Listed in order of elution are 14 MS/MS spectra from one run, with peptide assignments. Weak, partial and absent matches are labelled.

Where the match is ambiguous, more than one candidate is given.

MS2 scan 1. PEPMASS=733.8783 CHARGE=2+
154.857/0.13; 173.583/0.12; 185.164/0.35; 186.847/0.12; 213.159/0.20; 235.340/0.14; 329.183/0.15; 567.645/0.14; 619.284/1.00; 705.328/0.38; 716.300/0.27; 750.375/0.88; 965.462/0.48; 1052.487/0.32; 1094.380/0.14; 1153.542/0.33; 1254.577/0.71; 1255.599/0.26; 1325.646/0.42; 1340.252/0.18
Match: VITTSSQPSEVYR - 0.90
Mods: none | Matched intensity: 64%
Fragment annotation: {"y6": 750.375, "y8": 965.462, "y9": 1052.487, "y10": 1153.542, "y11": 1254.577, "b2": 213.159, "y11-NH3++": 619.284, "a2": 185.164}

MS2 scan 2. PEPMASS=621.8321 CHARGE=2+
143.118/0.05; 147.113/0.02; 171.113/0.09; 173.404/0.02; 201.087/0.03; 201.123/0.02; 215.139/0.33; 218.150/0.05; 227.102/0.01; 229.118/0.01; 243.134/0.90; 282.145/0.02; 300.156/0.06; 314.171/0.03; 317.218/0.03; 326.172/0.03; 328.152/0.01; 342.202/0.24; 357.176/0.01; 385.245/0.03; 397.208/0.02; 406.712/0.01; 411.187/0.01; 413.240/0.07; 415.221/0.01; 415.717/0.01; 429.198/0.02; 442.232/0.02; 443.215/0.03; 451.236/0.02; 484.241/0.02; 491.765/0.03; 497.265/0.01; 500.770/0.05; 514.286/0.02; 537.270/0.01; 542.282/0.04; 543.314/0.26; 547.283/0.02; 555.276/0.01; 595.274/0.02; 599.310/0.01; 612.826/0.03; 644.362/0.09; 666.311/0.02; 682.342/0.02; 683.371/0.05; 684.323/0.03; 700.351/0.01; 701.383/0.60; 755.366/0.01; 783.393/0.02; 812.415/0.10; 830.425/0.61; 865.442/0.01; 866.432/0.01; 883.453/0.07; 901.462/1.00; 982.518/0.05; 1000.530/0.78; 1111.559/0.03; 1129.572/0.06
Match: LEVAEGTPEVAK - 0.99
Mods: none | Matched intensity: 96%
Fragment annotation: {"y1": 147.113, "y2": 218.150, "y3": 317.218, "y5": 543.314, "y6": 644.362, "y7": 701.383, "y8": 830.425, "y8++": 415.717, "y9": 901.462, "y9++": 451.236, "y10": 1000.530, "y10++": 500.770, "y11": 1129.572, "b2": 243.134, "b3": 342.202, "b4": 413.240, "b5": 542.282, "b7": 700.351, "y2-NH3": 201.123, "y6-NH3++": 314.171, "y7-H2O": 683.371, "y8-H2O": 812.415, "y8-H2O++": 406.712, "y9-H2O": 883.453, "y9-H2O++": 442.232, "y10-H2O": 982.518, "y10-H2O++": 491.765, "y11-H2O": 1111.559, "b7-H2O": 682.342, "a2": 215.139, "a4": 385.245, "a5": 514.286, "precursor-H2O++": 612.826, "int. VA-CO": 143.118, "int. VA": 171.113, "int. AE": 201.087, "int. PE": 227.102, "int. EV": 229.118, "int. EVA-H2O": 282.145, "int. EVA": 300.156, "int. PEV": 326.172, "int. TPE": 328.152, "int. VAEG": 357.176, "int. PEVA": 397.208, "int. EVAE": 429.198}

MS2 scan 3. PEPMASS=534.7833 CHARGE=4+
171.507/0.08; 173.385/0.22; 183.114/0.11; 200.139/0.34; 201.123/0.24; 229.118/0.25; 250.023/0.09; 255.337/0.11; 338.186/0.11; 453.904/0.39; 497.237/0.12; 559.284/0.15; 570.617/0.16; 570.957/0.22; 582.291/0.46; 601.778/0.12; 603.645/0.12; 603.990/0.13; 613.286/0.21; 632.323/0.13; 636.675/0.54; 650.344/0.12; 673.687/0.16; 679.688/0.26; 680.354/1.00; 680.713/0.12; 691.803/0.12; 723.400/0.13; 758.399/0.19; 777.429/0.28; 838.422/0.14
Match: VEVVGHGVPVGLGSHVHWDR - 0.90
Mods: none | Matched intensity: 59%
Fragment annotation: {"y4": 613.286, "y8++": 497.237, "y10++": 582.291, "y12++": 680.354, "y12+++": 453.904, "y14++": 758.399, "y17+++": 603.645, "y18+++": 636.675, "y19+++": 679.688, "b2": 229.118, "b8": 777.429, "a2": 201.123}

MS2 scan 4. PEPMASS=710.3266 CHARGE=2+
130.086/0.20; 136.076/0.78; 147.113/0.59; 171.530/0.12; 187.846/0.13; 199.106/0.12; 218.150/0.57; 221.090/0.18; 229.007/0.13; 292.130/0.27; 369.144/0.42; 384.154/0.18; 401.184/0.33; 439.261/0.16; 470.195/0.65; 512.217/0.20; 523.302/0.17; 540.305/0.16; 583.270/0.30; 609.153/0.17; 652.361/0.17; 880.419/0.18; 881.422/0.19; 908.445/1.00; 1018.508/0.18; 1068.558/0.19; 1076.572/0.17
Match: YGYQPDIITC(+47.98)AK - 0.90
Mods: trioxidation on C10 | Matched intensity: 70%
Fragment annotation: {"y1": 147.113, "y2": 218.150, "y3": 369.144, "y4": 470.195, "y5": 583.270, "y8": 908.445, "b2": 221.090, "b3": 384.154, "b4": 512.217, "y1-NH3": 130.086, "int. YQ": 292.130, "int. PDIIT": 540.305, "immonium Y": 136.076}

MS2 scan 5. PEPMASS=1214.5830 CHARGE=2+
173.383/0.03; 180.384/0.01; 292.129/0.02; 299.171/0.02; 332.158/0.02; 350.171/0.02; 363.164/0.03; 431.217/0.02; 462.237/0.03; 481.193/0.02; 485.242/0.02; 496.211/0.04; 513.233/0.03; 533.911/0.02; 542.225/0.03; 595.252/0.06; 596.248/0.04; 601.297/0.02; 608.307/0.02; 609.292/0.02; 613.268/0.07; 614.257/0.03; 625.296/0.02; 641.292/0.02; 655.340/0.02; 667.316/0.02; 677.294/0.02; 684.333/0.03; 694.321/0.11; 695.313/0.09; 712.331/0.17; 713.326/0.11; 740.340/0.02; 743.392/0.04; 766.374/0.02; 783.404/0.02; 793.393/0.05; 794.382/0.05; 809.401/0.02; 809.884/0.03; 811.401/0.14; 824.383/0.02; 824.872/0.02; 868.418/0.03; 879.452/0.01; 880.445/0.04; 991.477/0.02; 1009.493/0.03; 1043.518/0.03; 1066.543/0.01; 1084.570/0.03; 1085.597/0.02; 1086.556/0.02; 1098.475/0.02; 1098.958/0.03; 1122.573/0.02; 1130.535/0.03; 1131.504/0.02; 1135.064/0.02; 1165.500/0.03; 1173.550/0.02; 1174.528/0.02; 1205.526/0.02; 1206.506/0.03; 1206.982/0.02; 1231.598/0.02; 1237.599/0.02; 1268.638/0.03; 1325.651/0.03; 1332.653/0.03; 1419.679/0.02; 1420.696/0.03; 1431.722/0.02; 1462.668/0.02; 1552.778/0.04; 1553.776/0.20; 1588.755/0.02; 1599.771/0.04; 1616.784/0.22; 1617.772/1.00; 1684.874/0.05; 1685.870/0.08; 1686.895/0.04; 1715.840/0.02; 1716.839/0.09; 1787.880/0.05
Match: VSYYQAVPTSTTSYGTIIN(+0.98)SM(+15.99)K - 0.95
Mods: deamidation on N19 and oxidation on M21 | Matched intensity: 62%
Fragment annotation: {"y4": 496.211, "y5": 609.292, "y8": 880.445, "y9": 1043.518, "y10": 1130.535, "y11": 1231.598, "y12": 1332.653, "y13": 1419.679, "y15": 1617.772, "y15++": 809.401, "y16": 1716.839, "y17": 1787.880, "b3": 350.171, "b4": 513.233, "b5": 641.292, "b6": 712.331, "b7": 811.401, "b9": 1009.493, "y3-H2O": 363.164, "y10-CH4SO": 1066.543, "y12-CH4SO": 1268.638, "y15-CH4SO": 1553.776, "y15-H2O": 1599.771, "b3-H2O": 332.158, "b6-H2O": 694.321, "b6-NH3": 695.313, "b7-H2O": 793.393, "b7-NH3": 794.382, "b9-H2O": 991.477, "a4": 485.242, "a6": 684.333, "a7": 783.404, "int. YQ": 292.129, "int. QAV": 299.171, "int. YQAV": 462.237, "int. SYYQ": 542.225}

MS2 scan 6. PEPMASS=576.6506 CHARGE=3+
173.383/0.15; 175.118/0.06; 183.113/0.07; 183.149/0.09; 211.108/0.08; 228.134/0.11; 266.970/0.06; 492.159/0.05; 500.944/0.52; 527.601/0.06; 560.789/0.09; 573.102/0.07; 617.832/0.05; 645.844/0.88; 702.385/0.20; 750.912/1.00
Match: LNPIGINC(+57.02)IRPFGTR - 0.90
Mods: carbamidomethylation on C8 | Matched intensity: 83%
Fragment annotation: {"y1": 175.118, "y9++": 560.789, "y11++": 645.844, "y12++": 702.385, "y13++": 750.912, "y13+++": 500.944, "b2": 228.134, "b2-NH3": 211.108}

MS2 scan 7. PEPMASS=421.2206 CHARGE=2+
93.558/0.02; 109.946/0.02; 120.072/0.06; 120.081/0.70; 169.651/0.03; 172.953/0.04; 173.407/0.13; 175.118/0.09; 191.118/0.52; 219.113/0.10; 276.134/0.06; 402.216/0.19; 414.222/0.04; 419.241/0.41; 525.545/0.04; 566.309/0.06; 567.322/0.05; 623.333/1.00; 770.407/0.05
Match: AFGFPFR - 0.99
Mods: none | Matched intensity: 88%
Fragment annotation: {"y1": 175.118, "y3": 419.241, "y4": 566.309, "y5": 623.333, "y6": 770.407, "b2": 219.113, "b3": 276.134, "y3-NH3": 402.216, "a2": 191.118, "immonium F": 120.081}

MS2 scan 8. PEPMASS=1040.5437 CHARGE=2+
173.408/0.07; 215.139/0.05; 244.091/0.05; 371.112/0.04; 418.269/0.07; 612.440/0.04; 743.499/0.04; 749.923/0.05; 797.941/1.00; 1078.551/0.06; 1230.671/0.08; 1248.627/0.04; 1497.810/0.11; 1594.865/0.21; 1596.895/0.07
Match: EIAGDPPGINQ(+0.98)EDLLVSIAK - 0.45; or EIAGDPPGIN(+0.98)QEDLLVSIAK - 0.40
These differ only in where the modification sits.
Fragment annotation (first sequence): {"y4": 418.269, "y7": 743.499, "y11": 1230.671, "y14": 1497.810, "y15": 1594.865, "y15++": 797.941, "a2": 215.139, "int. NQ(+0.98)": 244.091}

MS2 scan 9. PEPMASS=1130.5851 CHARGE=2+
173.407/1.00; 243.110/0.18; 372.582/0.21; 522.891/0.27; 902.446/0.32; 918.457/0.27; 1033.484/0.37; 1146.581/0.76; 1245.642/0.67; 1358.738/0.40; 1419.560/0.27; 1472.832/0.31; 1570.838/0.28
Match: SSGEVTEVLLVIDATTGQN(+0.98)GLR - 0.45; or SSGEVTEVLLVIDATTGQ(+0.98)NGLR - 0.10
These differ only in where the modification sits.
Fragment annotation (first sequence): {"y9": 918.457, "y10": 1033.484, "y11": 1146.581, "y12": 1245.642, "y13": 1358.738, "b9": 902.446}

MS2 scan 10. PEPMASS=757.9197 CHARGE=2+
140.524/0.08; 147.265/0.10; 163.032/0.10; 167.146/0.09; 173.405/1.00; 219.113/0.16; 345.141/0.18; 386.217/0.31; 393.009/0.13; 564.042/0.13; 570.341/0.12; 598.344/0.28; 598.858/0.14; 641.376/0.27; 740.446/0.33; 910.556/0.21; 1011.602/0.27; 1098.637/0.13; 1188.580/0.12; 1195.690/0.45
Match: FATPSTGIVAAIPNR - 0.99
Mods: none | Matched intensity: 55%
Fragment annotation: {"y3": 386.217, "y5": 570.341, "y6": 641.376, "y7": 740.446, "y9": 910.556, "y10": 1011.602, "y11": 1098.637, "y12": 1195.690, "y12++": 598.344, "b2": 219.113}

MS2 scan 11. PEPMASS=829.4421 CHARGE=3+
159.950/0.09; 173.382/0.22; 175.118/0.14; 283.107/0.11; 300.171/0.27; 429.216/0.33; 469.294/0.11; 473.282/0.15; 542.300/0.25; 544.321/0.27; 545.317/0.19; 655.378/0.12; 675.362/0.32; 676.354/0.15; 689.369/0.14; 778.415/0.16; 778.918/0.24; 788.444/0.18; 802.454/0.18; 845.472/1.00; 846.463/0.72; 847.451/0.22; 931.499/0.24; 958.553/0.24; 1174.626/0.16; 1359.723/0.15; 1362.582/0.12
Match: IWELLFEPVNAN(+0.98)TLGLMAQAVR - 0.90; or IWELLFEPVN(+0.98)ANTLGLMAQAVR - 0.05
These differ only in where the modification sits.
Mods: deamidation on N12 | Matched intensity: 68%
Fragment annotation (first sequence): {"y1": 175.118, "y4": 473.282, "y5": 544.321, "y6": 675.362, "y7": 788.444, "y8": 845.472, "y9": 958.553, "y11": 1174.626, "y13": 1359.723, "y15++": 778.415, "b2": 300.171, "b3": 429.216, "b4": 542.300, "b5": 655.378, "b6": 802.454, "b7": 931.499, "y15++ isotope": 778.918}

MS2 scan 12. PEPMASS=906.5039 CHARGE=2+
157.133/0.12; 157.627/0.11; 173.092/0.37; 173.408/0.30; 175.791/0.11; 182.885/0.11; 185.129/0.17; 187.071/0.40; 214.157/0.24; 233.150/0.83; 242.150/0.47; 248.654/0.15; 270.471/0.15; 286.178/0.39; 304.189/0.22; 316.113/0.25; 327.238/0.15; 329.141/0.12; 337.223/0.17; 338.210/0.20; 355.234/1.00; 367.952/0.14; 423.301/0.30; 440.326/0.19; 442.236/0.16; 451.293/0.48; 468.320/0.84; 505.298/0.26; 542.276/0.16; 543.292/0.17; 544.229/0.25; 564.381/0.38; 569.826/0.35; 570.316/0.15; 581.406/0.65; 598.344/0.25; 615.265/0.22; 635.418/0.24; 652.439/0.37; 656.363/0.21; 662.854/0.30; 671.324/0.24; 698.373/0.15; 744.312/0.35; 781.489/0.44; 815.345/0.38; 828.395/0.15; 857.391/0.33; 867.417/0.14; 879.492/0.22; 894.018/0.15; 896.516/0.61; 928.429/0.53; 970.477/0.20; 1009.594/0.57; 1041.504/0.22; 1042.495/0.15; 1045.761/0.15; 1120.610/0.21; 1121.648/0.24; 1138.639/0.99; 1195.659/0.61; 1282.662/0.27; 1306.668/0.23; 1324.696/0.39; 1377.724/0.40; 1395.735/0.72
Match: QLLIIAEDLEGEALATL - 0.99
Mods: none | Matched intensity: 63%
Fragment annotation: {"y2": 233.150, "y3": 304.189, "b2": 242.150, "b3": 355.234, "b4": 468.320, "b5": 581.406, "b6": 652.439, "b7": 781.489, "b8": 896.516, "b9": 1009.594, "b10": 1138.639, "b11": 1195.659, "b12": 1324.696, "b13": 1395.735, "y3-H2O": 286.178, "y7-H2O": 656.363, "b3-H2O": 337.223, "b3-NH3": 338.210, "b4-NH3": 451.293, "b5-NH3": 564.381, "b6-NH3": 635.418, "b8-NH3": 879.492, "b13-H2O": 1377.724, "a2": 214.157, "a3": 327.238, "a4": 440.326, "int. IA-CO": 157.133, "int. AT": 173.092, "int. IA": 185.129, "int. EG": 187.071, "int. AED": 316.113}

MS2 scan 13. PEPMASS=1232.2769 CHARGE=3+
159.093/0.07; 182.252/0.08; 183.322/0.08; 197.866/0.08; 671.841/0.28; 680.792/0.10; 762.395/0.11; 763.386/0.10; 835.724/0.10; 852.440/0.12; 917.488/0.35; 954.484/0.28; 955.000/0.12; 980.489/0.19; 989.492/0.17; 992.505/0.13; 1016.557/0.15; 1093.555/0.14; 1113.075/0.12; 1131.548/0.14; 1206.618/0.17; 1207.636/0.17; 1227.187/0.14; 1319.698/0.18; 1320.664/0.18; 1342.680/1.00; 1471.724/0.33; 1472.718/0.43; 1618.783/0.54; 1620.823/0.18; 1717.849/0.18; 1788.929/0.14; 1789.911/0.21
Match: RLFN(+0.98)MVETTILDGTQWAVFEPNDVGLWEGVTR - 0.80
Fragment annotation: {"y8": 917.488, "y9": 1016.557, "y12": 1342.680, "y12++": 671.841, "y13": 1471.724, "y14": 1618.783, "y15": 1717.849, "b6": 762.395, "b8": 992.505, "b9": 1093.555, "b10": 1206.618, "b11": 1319.698, "b17++": 989.492, "b17-H2O++": 980.489, "immonium W": 159.093, "y13 isotope": 1472.718}

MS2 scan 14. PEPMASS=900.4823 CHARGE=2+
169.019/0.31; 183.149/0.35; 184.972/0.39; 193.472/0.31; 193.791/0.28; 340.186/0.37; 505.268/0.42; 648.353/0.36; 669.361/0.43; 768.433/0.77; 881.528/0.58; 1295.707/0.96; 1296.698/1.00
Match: LPDPFVVIATQNPIEF - 0.90
Mods: none | Matched intensity: 50%
Fragment annotation: {"y4": 505.268, "b6": 669.361, "b7": 768.433, "b12": 1295.707, "a2": 183.149, "int. PIE": 340.186}

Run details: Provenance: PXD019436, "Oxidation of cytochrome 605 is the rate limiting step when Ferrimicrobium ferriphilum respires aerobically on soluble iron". Sample: Ferrimicrobium acidiphilum DSM 19497. Sample details: strain: DSM 19497; material: cells. The digest was prepared with trypsin. Spectra from Orbitrap Fusion, fragmentation method HCD.